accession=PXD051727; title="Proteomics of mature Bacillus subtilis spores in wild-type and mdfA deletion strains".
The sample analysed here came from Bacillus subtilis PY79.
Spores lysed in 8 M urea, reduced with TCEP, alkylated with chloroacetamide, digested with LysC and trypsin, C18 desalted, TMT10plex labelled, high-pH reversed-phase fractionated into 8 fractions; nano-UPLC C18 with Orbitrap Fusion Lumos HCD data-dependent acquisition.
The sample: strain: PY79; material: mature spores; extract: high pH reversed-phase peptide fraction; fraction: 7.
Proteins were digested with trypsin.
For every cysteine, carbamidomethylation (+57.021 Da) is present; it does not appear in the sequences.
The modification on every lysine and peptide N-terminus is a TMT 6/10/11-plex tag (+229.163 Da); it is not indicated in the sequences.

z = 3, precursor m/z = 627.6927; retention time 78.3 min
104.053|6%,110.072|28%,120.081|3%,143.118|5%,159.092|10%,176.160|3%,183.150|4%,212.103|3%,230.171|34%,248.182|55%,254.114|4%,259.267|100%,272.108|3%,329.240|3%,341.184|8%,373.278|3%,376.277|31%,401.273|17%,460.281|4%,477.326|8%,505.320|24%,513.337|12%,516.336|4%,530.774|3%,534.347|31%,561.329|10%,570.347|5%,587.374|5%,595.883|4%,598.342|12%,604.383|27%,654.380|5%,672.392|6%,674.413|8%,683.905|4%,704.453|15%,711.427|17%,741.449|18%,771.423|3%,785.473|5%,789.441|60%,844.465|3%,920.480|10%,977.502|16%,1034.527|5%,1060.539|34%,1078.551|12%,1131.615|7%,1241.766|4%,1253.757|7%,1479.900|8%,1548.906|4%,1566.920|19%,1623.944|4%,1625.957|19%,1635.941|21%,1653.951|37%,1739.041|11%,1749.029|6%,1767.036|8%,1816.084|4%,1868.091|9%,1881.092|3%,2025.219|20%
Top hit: VMTLDMGTVVAGTK
ID confidence: very high, 99%
Alternative assignments: nothing close
Mods: only the fixed ones; Monoisotopic mass: 1880.0517 Da; Share of listed intensity explained: 33%; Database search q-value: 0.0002; Source protein: Negative regulator of genetic competence ClpC/MecB (clpC, P37571); Protein's organism: Bacillus subtilis; Precursor neutral mass: 1880.056 Da
Annotation: imm(M) 104.053 | intact tag 230.171 | b1 329.240 | y1 376.277 | b2 460.281 | y2 477.326 | y3-H2O 516.336 | y3 534.347 | b3 561.329 | y4-H2O 587.374 | b4 674.413 | y5 704.453 | b5-H2O 771.423 | b5 789.441 | b6 920.480 | b7 977.502 | b8-H2O 1060.539 | b8 1078.551